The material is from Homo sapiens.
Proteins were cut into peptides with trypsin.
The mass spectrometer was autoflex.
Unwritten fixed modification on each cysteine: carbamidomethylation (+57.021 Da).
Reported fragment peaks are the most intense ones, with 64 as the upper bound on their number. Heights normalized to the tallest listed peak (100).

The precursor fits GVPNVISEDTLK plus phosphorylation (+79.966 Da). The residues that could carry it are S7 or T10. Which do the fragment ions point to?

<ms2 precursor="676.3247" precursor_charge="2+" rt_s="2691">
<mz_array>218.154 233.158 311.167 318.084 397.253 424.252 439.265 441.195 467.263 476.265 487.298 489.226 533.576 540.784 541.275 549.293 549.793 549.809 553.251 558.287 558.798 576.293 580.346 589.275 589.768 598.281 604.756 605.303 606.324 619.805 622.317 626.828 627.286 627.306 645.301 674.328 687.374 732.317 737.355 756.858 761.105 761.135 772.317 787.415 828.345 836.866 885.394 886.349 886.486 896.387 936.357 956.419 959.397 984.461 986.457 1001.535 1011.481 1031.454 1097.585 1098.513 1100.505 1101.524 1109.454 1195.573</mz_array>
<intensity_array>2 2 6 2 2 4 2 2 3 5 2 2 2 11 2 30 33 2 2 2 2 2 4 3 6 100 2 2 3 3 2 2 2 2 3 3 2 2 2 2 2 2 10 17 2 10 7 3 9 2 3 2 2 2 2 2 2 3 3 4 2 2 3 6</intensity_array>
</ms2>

Assigned site S7: GVPNVIS[Phospho]EDTLK. Agreement with y4 at 476.265 and y5 at 605.303 is found for S7 but not for T10.

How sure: 0.95
Labelled peaks:
internal PNVI	424.252
a5	439.265
b5	467.263
y4	476.265
y10-H3PO4^2+	549.293
y10-H3PO4^2+ isotope	549.793
b6	580.346
y10-H2O^2+	589.275
y10-NH3^2+	589.768
y10^2+	598.281
y5	605.303
y6-H3PO4	674.328
y6	772.317
y7-H3PO4	787.415
y7	885.394
y8-H3PO4	886.486
y8	984.461
y10-H3PO4	1097.585
y9	1098.513
y10	1195.573